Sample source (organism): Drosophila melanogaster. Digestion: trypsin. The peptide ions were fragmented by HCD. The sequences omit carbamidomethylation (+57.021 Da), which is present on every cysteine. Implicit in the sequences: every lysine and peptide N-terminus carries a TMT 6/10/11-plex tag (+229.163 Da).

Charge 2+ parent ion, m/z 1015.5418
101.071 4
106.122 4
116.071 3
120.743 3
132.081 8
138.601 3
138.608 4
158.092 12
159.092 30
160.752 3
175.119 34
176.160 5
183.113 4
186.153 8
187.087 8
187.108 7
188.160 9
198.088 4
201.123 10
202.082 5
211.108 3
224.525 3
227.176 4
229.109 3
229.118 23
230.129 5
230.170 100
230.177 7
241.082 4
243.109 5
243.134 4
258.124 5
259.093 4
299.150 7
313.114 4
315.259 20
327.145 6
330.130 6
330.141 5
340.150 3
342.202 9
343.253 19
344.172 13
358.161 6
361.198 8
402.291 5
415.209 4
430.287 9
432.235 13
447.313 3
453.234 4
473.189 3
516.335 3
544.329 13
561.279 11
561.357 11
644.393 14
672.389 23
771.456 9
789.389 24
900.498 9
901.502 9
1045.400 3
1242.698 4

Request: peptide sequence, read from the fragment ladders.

Neutral precursor mass: 2029.069 Da, from m/z 1015.5418 at charge 2+.

y ladder, read from the C-terminal end, beginning with water plus a proton (19.018):
y1 175.119: +156.101 = R
y2 361.198: +186.079 = W
y3 432.235: +71.037 = A
y4 561.279: +129.044 = E
y6 789.389: +228.110 = tentatively D + L/I, or E + V, or M + P, order unknown
Intact peptide (MH+) less the final y ion: 1240.69 = an open gap

Series: b; read from: N-terminus; start: a proton (1.007):
b1 343.253: +342.246 = L/I with the terminal +229.16
b2 430.287: +87.034 = S
b3 544.329: +114.042 = N
b4 672.389: +128.060 = Q
b5 771.456: +99.067 = V
b6 900.498: +129.042 = E

The complement of y 789.389 lies 341.20 from b 900.498: an open gap

These steps get as far as LSNQVE[341.20][228.110]EAWR, leaving the gaps open. L is written for L/I.

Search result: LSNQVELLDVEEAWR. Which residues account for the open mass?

341.20 = LLD (calculated 341.195)
228.110 = VE (calculated 228.111)
Whole peptide: calculated 2029.068 Da, measured 2029.069.

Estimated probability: 99%
Annotated peaks: y1 +R = 175.119; y2 +W = 361.198; y3 +A = 432.235; y4 +E = 561.279; y6 +VE = 789.389; b1 +L = 343.253; b2 +S = 430.287; b3 +N = 544.329; b4 +Q = 672.389; b5 +V = 771.456; b6 +E = 900.498; y1-NH3 = 158.092; y2-NH3 = 344.172; y3-NH3 = 415.209; a1 = 315.259; a2 = 402.291; a3 = 516.335; a4 = 644.393; int(VE-CO) = 201.123; int(SN) = 202.082; int(VE-H2O) = 211.108; int(LL) = 227.176; int(VE) = 229.118; int(AW-CO) = 230.129; int(EE-H2O) = 241.082; int(NQ) = 243.109; int(EL) = 243.134; int(AW) = 258.124; int(EE) = 259.093; int(EEA) = 330.130; int(SNQ) = 330.141; int(VEE-H2O) = 340.150; int(VEL) = 342.202; int(VEE) = 358.161; int(DVEE) = 473.189; Imm-Q = 101.071; Imm-W = 159.092; tag ion = 230.170; b6 M+1 = 901.502